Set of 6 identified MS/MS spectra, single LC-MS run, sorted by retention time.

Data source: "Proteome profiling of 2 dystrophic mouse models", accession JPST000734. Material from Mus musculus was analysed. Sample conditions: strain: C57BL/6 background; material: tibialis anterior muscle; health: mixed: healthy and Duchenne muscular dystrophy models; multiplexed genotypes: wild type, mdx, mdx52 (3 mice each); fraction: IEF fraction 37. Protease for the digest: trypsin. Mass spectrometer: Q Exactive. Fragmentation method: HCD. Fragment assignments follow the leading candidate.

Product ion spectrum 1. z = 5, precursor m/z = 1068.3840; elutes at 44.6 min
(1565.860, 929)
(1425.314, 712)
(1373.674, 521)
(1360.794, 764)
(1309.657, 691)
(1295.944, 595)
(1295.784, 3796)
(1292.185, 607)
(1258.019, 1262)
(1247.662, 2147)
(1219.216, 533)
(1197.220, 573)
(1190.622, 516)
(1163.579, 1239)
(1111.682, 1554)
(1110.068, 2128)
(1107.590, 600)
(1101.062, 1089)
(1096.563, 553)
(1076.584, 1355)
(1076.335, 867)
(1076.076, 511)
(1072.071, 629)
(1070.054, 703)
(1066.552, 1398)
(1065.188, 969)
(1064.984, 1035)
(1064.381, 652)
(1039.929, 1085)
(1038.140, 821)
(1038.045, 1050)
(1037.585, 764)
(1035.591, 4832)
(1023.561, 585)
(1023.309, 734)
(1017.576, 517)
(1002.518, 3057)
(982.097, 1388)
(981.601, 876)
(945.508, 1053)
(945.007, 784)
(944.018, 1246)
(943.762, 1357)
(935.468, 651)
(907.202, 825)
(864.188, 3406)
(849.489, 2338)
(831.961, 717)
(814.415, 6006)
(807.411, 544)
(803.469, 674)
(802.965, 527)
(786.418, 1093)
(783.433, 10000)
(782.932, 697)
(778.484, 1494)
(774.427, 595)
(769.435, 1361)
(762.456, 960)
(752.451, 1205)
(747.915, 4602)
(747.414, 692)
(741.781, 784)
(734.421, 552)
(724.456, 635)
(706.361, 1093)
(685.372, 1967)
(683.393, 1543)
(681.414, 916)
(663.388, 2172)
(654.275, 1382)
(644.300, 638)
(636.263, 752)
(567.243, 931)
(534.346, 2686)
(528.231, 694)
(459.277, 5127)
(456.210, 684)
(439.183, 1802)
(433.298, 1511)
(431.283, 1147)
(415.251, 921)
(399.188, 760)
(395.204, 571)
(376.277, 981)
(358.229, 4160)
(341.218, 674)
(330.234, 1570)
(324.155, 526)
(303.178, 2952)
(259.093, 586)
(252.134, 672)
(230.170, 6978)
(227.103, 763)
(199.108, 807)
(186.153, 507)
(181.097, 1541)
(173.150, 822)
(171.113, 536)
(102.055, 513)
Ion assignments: 102.055: E immonium, 171.113: GI internal, 181.097: TP-H2O internal, 199.108: TP internal, 227.103: PE internal, 230.170: intact tag, 259.093: EE internal, 324.155: EPP internal, 330.234: a(1)+, 358.229: b(1)+, 376.277: y(1)+, 399.188: PTAE internal, 431.283: a(2)+, 433.298: y(2)+, 439.183: PPED internal, 459.277: b(2)+, 528.231: PTAEE internal, 534.346: y(3)+, 567.243: PPEDQ internal, 654.275: PPEDQS internal, 663.388: y(4)+, 681.414: EPPK(+229.16) internal, 683.393: b(8)++, 685.372: b(4)+, 747.915: b(9)++, 752.451: PPK(+229.16)EA internal, 762.456: y(5)+, 774.427: b(10)-H2O++, 783.433: b(10)++, 786.418: a(5)+, 802.965: y(11)++, 803.469: y(11)++ 13C, 814.415: b(5)+, 831.961: b(11)++, 849.489: y(6)+, 864.188: y(18)+++, 907.202: y(19)+++, 945.007: b(13)++, 945.508: b(13)++ 13C, 981.601: y(12)++, 982.097: y(12)++ 13C, 1002.518: b(14)++, 1017.576: y(8)-H2O+, 1035.591: y(8)+, 1038.140: y(13)++, 1039.929: y(23)+++, 1064.381: precursor-H2O^5, 1066.552: b(15)++, 1101.062: b(16)-H2O++, 1110.068: b(16)++, 1111.682: y(14)++, 1247.662: y(10)+, 1295.784: y(18)++, 1373.674: b(21)++, 1565.860: b(10)+
Assignment: (+229.16)-QTPEEPPK(+229.16)EAPPEDQSPTAEEPTGIFLK(+229.16)K(+229.16)PDSVSVETGK(+229.16) via the M+2 peak [99%]
Modified residues: a TMT 6/10/11-plex tag on the N-terminus, a TMT 6/10/11-plex tag on K8, a TMT 6/10/11-plex tag on K28, a TMT 6/10/11-plex tag on K29 and a TMT 6/10/11-plex tag on K39 | Protein: Myosin-binding protein C, fast-type (Mybpc2, Q5XKE0) | Protein positions: 25-63 | Taxon: Mus musculus

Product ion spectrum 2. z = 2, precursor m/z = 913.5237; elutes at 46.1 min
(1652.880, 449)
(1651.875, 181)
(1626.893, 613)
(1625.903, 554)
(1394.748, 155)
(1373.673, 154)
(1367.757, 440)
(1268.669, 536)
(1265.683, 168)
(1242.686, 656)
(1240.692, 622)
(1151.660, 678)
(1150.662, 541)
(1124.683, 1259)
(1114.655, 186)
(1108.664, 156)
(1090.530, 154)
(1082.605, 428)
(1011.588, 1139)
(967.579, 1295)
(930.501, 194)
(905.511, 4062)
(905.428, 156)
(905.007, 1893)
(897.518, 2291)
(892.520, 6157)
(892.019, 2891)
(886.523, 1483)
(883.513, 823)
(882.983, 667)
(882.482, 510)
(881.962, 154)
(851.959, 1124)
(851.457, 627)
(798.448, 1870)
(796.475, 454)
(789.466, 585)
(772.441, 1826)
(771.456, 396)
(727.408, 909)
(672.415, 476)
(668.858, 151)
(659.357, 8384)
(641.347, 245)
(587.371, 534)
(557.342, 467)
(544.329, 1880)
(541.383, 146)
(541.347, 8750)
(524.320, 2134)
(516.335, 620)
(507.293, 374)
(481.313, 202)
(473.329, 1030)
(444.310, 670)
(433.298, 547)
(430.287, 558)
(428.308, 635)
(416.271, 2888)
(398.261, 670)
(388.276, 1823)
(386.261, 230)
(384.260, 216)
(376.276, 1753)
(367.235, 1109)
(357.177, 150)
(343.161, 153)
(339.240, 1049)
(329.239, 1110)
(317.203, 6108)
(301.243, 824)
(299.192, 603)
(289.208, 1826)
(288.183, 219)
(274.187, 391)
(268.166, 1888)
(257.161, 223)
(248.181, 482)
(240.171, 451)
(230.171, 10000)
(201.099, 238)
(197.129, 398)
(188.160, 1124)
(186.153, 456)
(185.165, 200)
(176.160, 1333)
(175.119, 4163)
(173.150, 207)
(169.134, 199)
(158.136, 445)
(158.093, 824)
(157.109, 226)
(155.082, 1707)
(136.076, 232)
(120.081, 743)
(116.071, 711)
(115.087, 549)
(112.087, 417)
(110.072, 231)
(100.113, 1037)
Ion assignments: 112.087: R-NH3 immonium, 155.082: PG internal, 157.109: y(1)-H2O+, 158.093: y(1)-NH3+, 175.119: y(1)+, 230.171: intact tag, 257.161: y(2)-NH3+, 268.166: PGL internal, 274.187: y(2)+, 289.208: a(1)+, 317.203: b(1)+, 343.161: VQD internal, 357.177: QDL internal, 367.235: PGLV internal, 388.276: a(2)+, 398.261: b(2)-H2O+, 416.271: b(2)+, 516.335: a(3)+, 524.320: y(5)-NH3+, 541.347: y(5)+, 544.329: b(3)+, 641.347: b(4)-H2O+, 659.357: b(4)+, 727.408: y(7)+, 772.441: b(5)+, 798.448: y(8)+, 897.518: y(9)+
Assignment: (+229.16)-SVQDLRVAGEPGLVR via the M+1 peak [90%]
Modified residues: a TMT 6/10/11-plex tag on the N-terminus | Protein: Striated muscle-specific serine/threonine-protein kinase (Speg, Q62407) | Protein positions: 2396-2410 | Taxon: Mus musculus

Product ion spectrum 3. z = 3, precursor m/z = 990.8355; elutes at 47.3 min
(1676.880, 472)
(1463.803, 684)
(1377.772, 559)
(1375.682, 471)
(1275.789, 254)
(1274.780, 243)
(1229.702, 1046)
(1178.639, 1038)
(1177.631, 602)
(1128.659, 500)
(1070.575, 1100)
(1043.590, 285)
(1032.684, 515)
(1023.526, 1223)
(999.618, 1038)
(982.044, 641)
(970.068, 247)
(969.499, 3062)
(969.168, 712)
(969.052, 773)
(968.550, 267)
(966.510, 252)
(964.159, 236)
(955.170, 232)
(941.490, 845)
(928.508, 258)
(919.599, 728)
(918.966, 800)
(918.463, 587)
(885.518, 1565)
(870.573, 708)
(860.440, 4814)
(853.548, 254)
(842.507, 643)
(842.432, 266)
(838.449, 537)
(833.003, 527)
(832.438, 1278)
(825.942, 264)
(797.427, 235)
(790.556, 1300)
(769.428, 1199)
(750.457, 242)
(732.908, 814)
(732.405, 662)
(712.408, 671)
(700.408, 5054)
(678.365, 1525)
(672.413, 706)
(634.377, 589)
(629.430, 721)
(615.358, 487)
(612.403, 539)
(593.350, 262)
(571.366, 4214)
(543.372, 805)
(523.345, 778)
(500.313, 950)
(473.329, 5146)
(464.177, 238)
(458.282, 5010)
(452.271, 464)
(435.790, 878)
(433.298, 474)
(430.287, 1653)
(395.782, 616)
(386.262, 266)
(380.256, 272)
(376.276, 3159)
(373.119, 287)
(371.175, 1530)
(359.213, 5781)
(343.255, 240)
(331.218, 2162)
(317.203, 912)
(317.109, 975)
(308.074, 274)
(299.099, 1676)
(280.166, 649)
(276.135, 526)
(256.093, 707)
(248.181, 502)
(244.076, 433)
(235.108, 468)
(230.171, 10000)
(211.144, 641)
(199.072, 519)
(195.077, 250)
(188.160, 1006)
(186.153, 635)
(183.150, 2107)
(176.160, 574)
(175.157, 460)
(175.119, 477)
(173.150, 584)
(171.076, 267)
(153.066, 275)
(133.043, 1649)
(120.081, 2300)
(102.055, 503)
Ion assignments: 102.055: E immonium, 120.081: F immonium, 133.043: C(cam) immonium, 183.150: PI-CO internal, 211.144: PI internal, 230.171: intact tag, 235.108: SF internal, 308.074: C(+57.02)M(+15.99) internal, 331.218: a(1)+, 359.213: b(1)+, 371.175: C(+57.02)PI internal, 376.276: y(1)+, 430.287: a(2)+, 435.790: y(5)++, 458.282: b(2)+, 473.329: y(2)+, 500.313: y(6)++, 543.372: a(3)+, 571.366: b(3)+, 612.403: y(3)-NH3+, 615.358: y(8)++, 629.430: y(3)+, 672.413: a(4)+, 700.408: b(4)+, 732.405: y(10)++, 732.908: y(10)++ 13C, 842.432: b(5)-H2O+, 853.548: y(5)-NH3+, 860.440: b(5)+, 870.573: y(5)+, 969.168: precursor-CH4SO+++, 969.499: precursor-CH4SO+++ 13C, 999.618: y(6)+, 1070.575: b(7)+, 1128.659: y(7)+, 1229.702: y(8)+, 1463.803: y(10)+
Assignment: (+229.16)-EVLEC(+57.02)PIC(+57.02)M(+15.99)ESFTEEQLRPK(+229.16) via the M+1 peak [98%]
Modified residues: a TMT 6/10/11-plex tag on the N-terminus, carbamidomethylation on C5, carbamidomethylation on C8, oxidation on M9 and a TMT 6/10/11-plex tag on K20 | Protein: E3 ubiquitin-protein ligase TRIM32 (Trim32, Q8CH72) | Protein positions: 17-36 | Taxon: Mus musculus

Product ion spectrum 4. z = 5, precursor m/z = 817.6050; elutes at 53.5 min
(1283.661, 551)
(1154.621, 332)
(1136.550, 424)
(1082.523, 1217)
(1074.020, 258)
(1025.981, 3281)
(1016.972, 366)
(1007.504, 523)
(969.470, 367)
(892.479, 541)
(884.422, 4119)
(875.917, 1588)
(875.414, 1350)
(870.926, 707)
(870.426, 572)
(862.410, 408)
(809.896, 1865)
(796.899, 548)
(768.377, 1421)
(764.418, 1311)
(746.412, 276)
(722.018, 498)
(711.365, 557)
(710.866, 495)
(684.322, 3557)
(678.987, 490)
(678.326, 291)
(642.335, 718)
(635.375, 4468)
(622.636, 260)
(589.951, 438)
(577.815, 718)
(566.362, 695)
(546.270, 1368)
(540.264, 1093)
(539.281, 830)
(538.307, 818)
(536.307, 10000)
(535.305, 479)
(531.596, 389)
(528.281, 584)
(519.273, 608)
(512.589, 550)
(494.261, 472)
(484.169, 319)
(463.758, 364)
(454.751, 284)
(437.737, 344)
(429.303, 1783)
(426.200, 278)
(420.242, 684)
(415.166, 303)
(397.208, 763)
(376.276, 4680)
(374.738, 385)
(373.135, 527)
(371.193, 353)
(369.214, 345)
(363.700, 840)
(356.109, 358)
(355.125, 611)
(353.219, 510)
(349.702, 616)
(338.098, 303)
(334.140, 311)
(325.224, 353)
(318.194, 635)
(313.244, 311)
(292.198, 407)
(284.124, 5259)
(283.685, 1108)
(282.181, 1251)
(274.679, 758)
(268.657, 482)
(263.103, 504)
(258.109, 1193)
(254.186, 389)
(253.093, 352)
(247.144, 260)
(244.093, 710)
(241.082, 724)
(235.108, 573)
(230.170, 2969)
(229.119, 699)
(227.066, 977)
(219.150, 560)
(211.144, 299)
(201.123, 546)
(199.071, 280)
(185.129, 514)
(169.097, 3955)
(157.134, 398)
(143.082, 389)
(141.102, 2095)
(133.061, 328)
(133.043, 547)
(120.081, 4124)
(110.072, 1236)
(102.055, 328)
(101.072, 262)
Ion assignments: 101.072: Q immonium, 102.055: E immonium, 110.072: H immonium, 120.081: F immonium, 133.043: C(cam) immonium, 141.102: PA-CO internal, 143.082: AA internal, 157.134: AI-CO internal, 169.097: PA internal, 185.129: AI internal, 201.123: LS internal, 211.144: LP internal, 219.150: FV-CO internal, 229.119: EV internal, 230.170: intact tag, 235.108: DF-CO internal, 244.093: DQ internal, 247.144: FV internal, 253.093: HD internal, 258.109: QE internal, 263.103: DF internal, 268.657: y(2)++, 274.679: b(3)-H2O++, 282.181: LPA internal, 283.685: b(3)++, 284.124: PAD internal, 318.194: y(3)++, 334.140: ADF internal, 353.219: PAIA internal, 355.125: EDQ-H2O internal, 363.700: b(4)++, 371.193: IAAD internal, 373.135: EDQ internal, 376.276: y(1)+, 397.208: PADL internal, 415.166: MPAD internal, 420.242: b(5)++, 429.303: b(2)+, 437.737: y(5)-H2O++, 454.751: b(6)-H2O++, 463.758: b(6)++, 494.261: PADLP internal, 512.589: b(11)+++, 528.281: b(7)++, 536.307: y(2)+, 539.281: PAIAAD internal, 546.270: b(12)+++, 566.362: b(3)+, 577.815: b(8)++, 589.951: b(13)+++, 635.375: y(3)+, 642.335: b(9)++, 684.322: b(16)+++, 710.866: b(10)++, 711.365: b(10)++ 13C, 722.018: b(17)+++, 746.412: y(4)-H2O+, 764.418: y(4)+, 768.377: b(11)++, 809.896: b(12)-H2O++, 875.414: b(13)-H2O++, 875.917: b(13)-NH3++, 884.422: b(13)++, 892.479: y(5)+, 1007.504: y(6)+, 1016.972: b(16)-H2O++, 1025.981: b(16)++, 1074.020: b(17)-NH3++, 1082.523: b(17)++, 1136.550: y(7)+, 1154.621: b(8)+, 1283.661: b(9)+
Assignment: (+229.16)-KAHC(+57.02)LSEVEHDTMPADLPAIAADFVEDQEVC(+57.02)K(+229.16) [99%]
Modified residues: a TMT 6/10/11-plex tag on the N-terminus, carbamidomethylation on C4, carbamidomethylation on C31 and a TMT 6/10/11-plex tag on K32 | Protein: Albumin (Alb, P07724) | Protein positions: 310-341 | Taxon: Mus musculus

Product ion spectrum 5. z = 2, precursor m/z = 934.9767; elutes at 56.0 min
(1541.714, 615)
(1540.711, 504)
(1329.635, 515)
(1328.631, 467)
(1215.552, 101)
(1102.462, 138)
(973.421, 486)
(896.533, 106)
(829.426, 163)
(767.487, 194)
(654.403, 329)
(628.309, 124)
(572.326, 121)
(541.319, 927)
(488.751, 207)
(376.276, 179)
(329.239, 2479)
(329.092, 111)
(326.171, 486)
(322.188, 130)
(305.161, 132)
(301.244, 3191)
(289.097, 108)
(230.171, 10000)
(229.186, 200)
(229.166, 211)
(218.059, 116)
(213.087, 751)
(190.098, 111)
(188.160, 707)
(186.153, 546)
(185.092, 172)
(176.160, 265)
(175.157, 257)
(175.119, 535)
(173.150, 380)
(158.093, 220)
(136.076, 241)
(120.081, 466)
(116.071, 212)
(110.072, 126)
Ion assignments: 120.081: F immonium, 136.076: Y immonium, 158.093: y(1)-NH3+, 175.119: y(1)+, 230.171: intact tag, 301.244: a(1)+, 305.161: y(2)-NH3+, 322.188: y(2)+, 326.171: PDL internal, 329.239: b(1)+, 541.319: b(3)+, 628.309: y(4)+, 654.403: b(4)+, 767.487: b(5)+, 896.533: b(6)+, 973.421: y(7)+, 1102.462: y(8)+, 1215.552: y(9)+, 1328.631: y(10)+, 1329.635: y(10)+ 13C, 1540.711: y(12)+, 1541.714: y(12)+ 13C
Assignment: (+229.16)-VPDLLEGC(+57.02)QYE(+14.02)FR [90%]
Modified residues: a TMT 6/10/11-plex tag on the N-terminus, carbamidomethylation on C8 and methylation on E11 | Protein: Titin (Ttn, A2ASS6) | Protein positions: 18862-18874 | Taxon: Mus musculus

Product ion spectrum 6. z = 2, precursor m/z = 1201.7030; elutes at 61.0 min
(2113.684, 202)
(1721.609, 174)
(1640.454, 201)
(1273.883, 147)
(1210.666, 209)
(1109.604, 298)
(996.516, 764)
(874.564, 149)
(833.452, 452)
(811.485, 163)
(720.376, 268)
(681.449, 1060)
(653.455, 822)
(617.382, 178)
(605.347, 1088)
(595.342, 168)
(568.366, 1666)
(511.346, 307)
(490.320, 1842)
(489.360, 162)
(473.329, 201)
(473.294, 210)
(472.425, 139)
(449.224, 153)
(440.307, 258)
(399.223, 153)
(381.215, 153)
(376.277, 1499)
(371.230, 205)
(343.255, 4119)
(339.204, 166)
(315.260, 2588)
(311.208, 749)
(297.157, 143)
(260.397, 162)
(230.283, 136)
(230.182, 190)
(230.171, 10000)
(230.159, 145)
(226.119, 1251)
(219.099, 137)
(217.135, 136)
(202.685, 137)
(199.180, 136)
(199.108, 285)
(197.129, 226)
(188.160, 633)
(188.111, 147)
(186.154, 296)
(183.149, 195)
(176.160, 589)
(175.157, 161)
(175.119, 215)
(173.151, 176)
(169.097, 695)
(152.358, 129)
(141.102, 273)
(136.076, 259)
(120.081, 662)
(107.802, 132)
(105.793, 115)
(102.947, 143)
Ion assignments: 136.076: Y immonium, 141.102: PA-CO internal, 169.097: PA internal, 199.108: PT internal, 226.119: PAG internal, 230.171: intact tag, 315.260: a(1)+, 339.204: PAGL internal, 343.255: b(1)+, 376.277: y(1)+, 399.223: LPTS internal, 440.307: b(2)+, 473.294: y(2)-NH3+, 490.320: y(2)+, 511.346: b(3)+, 568.366: b(4)+, 605.347: y(3)+, 653.455: a(5)+, 681.449: b(5)+, 720.376: y(4)+, 833.452: y(5)+, 996.516: y(6)+, 1109.604: y(7)+, 1210.666: y(8)+
Assignment: (+229.16)-LPAGLPTSLLTLYLDN(+0.98)NK(+229.16) [99%]
Modified residues: a TMT 6/10/11-plex tag on the N-terminus, deamidation on N16 and a TMT 6/10/11-plex tag on K18 | Protein: Lumican (Lum, P51885) | Protein positions: 199-216 | Taxon: Mus musculus